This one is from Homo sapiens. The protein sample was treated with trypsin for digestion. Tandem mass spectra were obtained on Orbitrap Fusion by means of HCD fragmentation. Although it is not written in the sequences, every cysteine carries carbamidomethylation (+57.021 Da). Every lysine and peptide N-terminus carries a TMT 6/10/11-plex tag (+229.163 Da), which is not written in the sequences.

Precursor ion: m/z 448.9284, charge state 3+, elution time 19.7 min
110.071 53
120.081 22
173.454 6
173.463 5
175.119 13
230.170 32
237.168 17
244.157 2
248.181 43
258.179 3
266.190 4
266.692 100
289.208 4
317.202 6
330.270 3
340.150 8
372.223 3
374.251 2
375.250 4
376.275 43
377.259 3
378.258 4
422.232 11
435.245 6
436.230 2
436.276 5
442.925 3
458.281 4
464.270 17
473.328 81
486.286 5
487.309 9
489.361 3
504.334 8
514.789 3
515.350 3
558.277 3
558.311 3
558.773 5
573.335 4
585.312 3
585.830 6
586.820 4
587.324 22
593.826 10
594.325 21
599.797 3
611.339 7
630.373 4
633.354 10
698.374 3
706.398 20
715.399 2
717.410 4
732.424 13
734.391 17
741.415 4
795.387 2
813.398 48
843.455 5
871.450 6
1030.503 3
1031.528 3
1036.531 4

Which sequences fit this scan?
1. SFFSDKR (almost certain)

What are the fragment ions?
266.692 [y2^2], 813.398 [b5], 230.170 [tag ion], 120.081 [immonium F], 464.270 [b2], 175.119 [y1], 611.339 [b3], 317.202 [b1], 585.830 [b6^2], 436.276 [a2], 289.208 [a1], 717.410 [y4-NH3], 630.373 [y3-NH3], 698.374 [b4], 515.350 [y2-NH3], 514.789 [y6^2], 442.925 [p-H2O^3], 258.179 [y2-NH3^2], 795.387 [b5-H2O]

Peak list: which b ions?
b1, b2, b3, b4, b5 and b6.

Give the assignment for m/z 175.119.
The m/z 175.119 peak is y1, meaning the last residue (R), charge 1+.